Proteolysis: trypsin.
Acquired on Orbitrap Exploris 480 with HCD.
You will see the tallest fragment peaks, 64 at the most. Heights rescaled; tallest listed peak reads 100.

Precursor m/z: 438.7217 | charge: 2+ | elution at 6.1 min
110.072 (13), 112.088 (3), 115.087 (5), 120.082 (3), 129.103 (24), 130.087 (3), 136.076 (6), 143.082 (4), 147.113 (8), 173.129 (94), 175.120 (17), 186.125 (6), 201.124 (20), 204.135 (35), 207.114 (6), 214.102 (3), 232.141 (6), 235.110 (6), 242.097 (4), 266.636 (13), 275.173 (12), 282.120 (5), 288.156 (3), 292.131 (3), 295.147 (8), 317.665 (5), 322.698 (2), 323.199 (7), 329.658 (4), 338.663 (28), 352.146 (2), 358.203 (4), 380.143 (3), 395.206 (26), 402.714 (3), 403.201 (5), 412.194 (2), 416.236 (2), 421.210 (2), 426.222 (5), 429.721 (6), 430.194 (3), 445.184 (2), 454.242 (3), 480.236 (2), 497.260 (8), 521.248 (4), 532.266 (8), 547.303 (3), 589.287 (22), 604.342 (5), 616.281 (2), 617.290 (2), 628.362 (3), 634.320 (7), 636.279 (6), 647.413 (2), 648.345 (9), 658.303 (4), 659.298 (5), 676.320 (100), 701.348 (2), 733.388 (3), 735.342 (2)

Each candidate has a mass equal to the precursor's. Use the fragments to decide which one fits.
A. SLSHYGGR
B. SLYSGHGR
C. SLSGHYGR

Answer: C
Ion types: b and y; matched: 9 for A, 7 for B and 11 for C.

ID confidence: 0.99
Assignments: 175.120 is y1; 232.141 is y2; 395.206 is y3; 532.266 is y4; 266.636 is y4++; 589.287 is y5; 295.147 is y5++; 676.320 is y6; 338.663 is y6++; 201.124 is b2; 288.156 is b3; 658.303 is y6-H2O; 659.298 is y6-NH3; 329.658 is y6-H2O++; 173.129 is a2; 429.721 is precursor-H2O++; 282.120 is internal SGH; 445.184 is internal SGHY; 110.072 is H immonium; 112.088 is R-NH3 immonium; 136.076 is Y immonium